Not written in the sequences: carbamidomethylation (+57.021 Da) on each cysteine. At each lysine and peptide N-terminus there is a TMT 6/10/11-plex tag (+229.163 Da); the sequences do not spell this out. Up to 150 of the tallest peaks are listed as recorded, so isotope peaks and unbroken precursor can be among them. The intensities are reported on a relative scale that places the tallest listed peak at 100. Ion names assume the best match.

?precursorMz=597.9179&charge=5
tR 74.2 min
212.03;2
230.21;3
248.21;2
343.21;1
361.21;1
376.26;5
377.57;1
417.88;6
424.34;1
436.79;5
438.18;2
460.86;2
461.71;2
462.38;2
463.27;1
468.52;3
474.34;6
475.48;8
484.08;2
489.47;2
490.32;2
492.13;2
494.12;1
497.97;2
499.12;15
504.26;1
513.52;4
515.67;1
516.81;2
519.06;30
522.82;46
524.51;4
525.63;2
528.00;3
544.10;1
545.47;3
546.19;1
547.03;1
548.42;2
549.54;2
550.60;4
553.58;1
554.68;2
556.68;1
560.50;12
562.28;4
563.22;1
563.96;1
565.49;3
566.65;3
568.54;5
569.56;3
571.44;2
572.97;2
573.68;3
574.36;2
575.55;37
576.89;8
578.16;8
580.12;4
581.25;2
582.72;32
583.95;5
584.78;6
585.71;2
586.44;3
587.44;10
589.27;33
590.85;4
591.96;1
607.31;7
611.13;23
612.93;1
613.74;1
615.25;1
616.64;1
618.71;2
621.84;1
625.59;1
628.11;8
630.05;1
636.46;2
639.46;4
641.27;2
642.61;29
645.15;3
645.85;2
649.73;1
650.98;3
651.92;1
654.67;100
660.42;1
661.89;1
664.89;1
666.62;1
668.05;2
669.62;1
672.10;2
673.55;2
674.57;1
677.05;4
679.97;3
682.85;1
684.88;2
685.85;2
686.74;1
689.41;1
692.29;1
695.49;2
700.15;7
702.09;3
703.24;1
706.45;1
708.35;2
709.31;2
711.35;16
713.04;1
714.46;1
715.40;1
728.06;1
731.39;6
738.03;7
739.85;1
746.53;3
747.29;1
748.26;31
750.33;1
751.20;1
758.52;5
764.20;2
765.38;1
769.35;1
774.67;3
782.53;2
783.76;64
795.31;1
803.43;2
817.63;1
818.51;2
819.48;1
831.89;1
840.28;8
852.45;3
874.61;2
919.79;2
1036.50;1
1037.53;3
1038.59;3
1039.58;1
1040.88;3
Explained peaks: 376.26 -> y1, 475.48 -> y6^2, 575.55 -> y8^2, 611.13 -> y9^2, 654.67 -> y10^2, 711.35 -> y11^2, 746.53 -> y12^2, 1037.53 -> b8, 576.89 -> b9^2, 642.61 -> b10^2, 748.26 -> b12^2, 783.76 -> b13^2, 499.12 -> b3-NH3, 587.44 -> a4, 519.06 -> y7^2 or b8^2
Hits:
1. TNAVAHVDDMPNALSALSDLHAHK, very strong, 99%
Molecular formula: C123[13C]8H211N35[15N]2O40S; Precursor error: -0.4 ppm; Explained intensity: 47%; Bond coverage: 10 of 23; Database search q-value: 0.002; Source protein: Hemoglobin subunit alpha (HBA1, P69905); Species: Homo sapiens; Termini: one end was not made by the enzyme; Order not fixed by the main ion series: T1-D8, P11-N12, L17-S18, D19-H23

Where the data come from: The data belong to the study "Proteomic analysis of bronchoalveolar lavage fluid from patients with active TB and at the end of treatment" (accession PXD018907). The origin of the sample is Homo sapiens. BALF supernatant filtered, concentrated, albumin/IgG depleted, acetone precipitated, FASP trypsin digestion, TMT 10-plex labelling, pooled, C18 StageTip high-pH fractionation (10 fractions); nanoLC C18, Orbitrap Fusion Lumos, positive DDA SPS-MS3. Sample conditions: material: bronchoalveolar lavage fluid supernatant; mixed groups: active TB pretreatment and end of treatment in one TMT set; extract: albumin and IgG depleted, C18 StageTip fractionated peptides; fraction: fraction 8. Proteins were cut into peptides with trypsin. Spectra were acquired by CID fragmentation; the instrument was Orbitrap Fusion Lumos. Fragment tolerance: 0.5 m/z.